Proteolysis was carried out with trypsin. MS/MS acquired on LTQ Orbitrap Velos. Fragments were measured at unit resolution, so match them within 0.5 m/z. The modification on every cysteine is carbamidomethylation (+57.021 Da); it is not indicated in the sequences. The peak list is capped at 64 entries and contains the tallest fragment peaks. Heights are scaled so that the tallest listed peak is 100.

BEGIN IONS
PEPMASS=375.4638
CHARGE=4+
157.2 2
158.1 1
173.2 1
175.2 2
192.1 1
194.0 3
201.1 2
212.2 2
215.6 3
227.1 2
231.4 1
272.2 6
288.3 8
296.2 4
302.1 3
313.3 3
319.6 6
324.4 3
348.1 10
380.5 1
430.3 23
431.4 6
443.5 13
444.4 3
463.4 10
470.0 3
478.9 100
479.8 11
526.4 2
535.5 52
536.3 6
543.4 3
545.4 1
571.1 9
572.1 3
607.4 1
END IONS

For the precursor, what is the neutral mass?
The expression (m/z − 1.00728) × 4 evaluates to 1497.826 Da.

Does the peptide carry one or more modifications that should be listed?
No modifications to list.

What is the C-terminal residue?
R = arginine.

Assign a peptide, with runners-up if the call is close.
KRDDLQEAIAALR
Reliability: very strong
Alternatives: none close

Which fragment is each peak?
157.2 is y_1-H2O; 175.2 is y_1; 288.3 is y_2; 430.3 is y_4; 431.4 is y_4 13C; 443.5 is b_7++; 478.9 is b_8++; 535.5 is b_9++; 543.4 is y_5; 571.1 is b_10++

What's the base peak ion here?
m/z 478.9 is b_8++: the first 8 residues (KRDDLQEA), charge 2+.

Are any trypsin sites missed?
Cleavage was missed after K1 and R2, for a total of 2.

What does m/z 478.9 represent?
m/z 478.9 represents b_8++, namely the first 8 residues (KRDDLQEA), charge 2+.

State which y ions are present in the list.
y1, y2, y4 and y5.